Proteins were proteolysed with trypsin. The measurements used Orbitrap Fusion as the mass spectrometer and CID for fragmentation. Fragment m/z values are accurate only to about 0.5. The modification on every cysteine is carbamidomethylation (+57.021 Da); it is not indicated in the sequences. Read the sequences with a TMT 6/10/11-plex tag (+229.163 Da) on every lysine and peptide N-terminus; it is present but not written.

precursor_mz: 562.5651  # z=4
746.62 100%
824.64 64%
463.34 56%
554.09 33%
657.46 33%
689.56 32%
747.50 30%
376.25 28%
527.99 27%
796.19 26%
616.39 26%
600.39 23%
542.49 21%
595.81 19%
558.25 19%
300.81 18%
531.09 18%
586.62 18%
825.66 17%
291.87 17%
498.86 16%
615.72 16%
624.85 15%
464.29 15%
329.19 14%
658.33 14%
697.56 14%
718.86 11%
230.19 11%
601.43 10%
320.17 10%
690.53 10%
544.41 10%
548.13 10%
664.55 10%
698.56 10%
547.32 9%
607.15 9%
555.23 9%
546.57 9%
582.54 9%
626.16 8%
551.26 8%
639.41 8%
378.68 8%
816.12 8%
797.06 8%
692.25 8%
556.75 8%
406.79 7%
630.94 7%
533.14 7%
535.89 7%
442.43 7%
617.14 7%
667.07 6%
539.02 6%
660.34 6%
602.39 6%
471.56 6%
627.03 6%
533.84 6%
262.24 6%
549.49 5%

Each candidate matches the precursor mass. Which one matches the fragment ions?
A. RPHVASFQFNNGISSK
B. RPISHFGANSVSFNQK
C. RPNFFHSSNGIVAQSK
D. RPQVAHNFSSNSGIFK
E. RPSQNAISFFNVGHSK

(E)

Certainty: 0.99
Ions assigned: 376.25 y1, 406.79 b5++, 442.43 b6++, 463.34 y2, 464.29 y2 M+1, 498.86 b7++, 542.49 b8++ or a3, 558.25 p-H2O++++, 600.39 y3, 601.43 y3 M+1, 639.41 y4-H2O, 657.46 y4, 658.33 y4 M+1, 689.56 b10++, 746.62 b11++, 796.19 b12++, 824.64 b13++